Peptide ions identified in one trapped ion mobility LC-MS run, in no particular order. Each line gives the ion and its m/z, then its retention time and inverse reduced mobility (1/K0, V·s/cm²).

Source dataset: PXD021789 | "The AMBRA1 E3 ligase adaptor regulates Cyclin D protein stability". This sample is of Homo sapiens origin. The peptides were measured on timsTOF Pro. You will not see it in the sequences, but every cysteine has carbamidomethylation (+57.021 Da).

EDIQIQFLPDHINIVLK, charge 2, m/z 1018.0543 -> 1/K0 1.227, RT 31.8 min
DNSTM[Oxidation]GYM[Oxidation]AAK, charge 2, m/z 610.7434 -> 1/K0 0.886, RT 0.2 min
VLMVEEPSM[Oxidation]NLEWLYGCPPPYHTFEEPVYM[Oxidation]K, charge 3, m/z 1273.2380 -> 1/K0 1.172, RT 31.6 min
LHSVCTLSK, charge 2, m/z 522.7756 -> 1/K0 0.856, RT 5.4 min
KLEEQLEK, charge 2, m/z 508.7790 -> 1/K0 0.860, RT 4.3 min
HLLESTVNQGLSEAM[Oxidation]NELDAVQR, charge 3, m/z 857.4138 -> 1/K0 0.976, RT 26.5 min
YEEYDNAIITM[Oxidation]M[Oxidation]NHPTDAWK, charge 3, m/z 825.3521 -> 1/K0 0.954, RT 19.1 min
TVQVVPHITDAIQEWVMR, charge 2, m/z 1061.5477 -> 1/K0 1.232, RT 31.9 min
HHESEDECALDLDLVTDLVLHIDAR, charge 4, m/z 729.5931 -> 1/K0 0.963, RT 37.0 min
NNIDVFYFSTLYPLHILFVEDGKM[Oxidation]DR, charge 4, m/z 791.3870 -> 1/K0 1.023, RT 39.3 min
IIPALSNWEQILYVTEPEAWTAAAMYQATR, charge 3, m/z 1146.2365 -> 1/K0 1.143, RT 45.1 min
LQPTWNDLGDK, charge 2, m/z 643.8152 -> 1/K0 0.925, RT 16.9 min
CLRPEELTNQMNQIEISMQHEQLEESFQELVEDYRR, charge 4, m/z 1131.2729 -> 1/K0 1.227, RT 34.5 min
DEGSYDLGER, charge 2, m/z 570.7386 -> 1/K0 0.867, RT 8.9 min
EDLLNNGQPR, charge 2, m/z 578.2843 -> 1/K0 0.896, RT 9.4 min
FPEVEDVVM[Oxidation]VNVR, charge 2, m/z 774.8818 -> 1/K0 1.037, RT 23.8 min
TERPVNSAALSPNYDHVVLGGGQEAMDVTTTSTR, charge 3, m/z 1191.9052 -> 1/K0 1.166, RT 21.0 min
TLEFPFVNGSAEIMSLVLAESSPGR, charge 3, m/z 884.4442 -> 1/K0 1.101, RT 43.4 min
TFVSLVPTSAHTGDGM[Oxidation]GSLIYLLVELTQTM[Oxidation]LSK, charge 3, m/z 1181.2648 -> 1/K0 1.213, RT 45.0 min
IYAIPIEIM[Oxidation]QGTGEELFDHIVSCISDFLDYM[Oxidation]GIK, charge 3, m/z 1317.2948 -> 1/K0 1.220, RT 47.0 min
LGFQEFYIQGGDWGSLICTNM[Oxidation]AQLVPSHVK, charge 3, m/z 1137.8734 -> 1/K0 1.122, RT 33.9 min
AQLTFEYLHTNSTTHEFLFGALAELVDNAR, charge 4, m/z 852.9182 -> 1/K0 1.066, RT 38.3 min
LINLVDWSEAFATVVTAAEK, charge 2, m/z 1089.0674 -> 1/K0 1.256, RT 43.9 min
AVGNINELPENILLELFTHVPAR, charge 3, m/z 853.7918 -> 1/K0 1.078, RT 42.3 min
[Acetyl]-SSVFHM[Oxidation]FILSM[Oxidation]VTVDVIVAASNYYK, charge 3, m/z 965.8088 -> 1/K0 1.038, RT 39.9 min
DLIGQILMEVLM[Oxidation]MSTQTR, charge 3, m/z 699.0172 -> 1/K0 0.948, RT 47.2 min
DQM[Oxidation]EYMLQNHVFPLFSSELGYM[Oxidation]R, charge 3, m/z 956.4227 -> 1/K0 1.014, RT 31.9 min
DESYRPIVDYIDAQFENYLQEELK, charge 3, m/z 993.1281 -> 1/K0 1.044, RT 40.5 min